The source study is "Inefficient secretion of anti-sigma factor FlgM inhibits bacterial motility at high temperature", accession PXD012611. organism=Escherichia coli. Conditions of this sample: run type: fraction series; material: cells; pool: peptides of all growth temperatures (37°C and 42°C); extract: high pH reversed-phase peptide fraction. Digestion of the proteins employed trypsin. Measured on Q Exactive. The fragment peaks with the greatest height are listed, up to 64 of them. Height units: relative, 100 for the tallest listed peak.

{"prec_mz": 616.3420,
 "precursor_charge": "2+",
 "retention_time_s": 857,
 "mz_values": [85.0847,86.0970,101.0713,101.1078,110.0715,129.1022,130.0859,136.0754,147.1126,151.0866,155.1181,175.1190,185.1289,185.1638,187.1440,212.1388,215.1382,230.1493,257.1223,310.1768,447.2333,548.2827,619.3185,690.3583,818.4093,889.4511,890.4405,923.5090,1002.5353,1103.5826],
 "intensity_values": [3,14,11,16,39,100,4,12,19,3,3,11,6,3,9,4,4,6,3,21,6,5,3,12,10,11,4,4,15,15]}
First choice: KTLAQAATHYK
Posterior probability: 99%
Modifications: none
Matched intensity: 91%
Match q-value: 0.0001
Taxon: Escherichia coli
Order not shown by the fragments: none
Peak assignments:
129.1022,y1-H2O
110.0715,imm H
310.1768,y2
147.1126,y1
101.1078,a1
1002.5353,y9
1103.5826,y10
86.0970,imm L/I
690.3583,y6
136.0754,imm Y
101.0713,imm Q
889.4511,y8
818.4093,y7
187.1440,TL-CO internal
185.1289,LA internal
230.1493,b2
447.2333,y3
548.2827,y4
212.1388,b2-H2O
130.0859,y1-NH3
215.1382,TL internal
619.3185,y5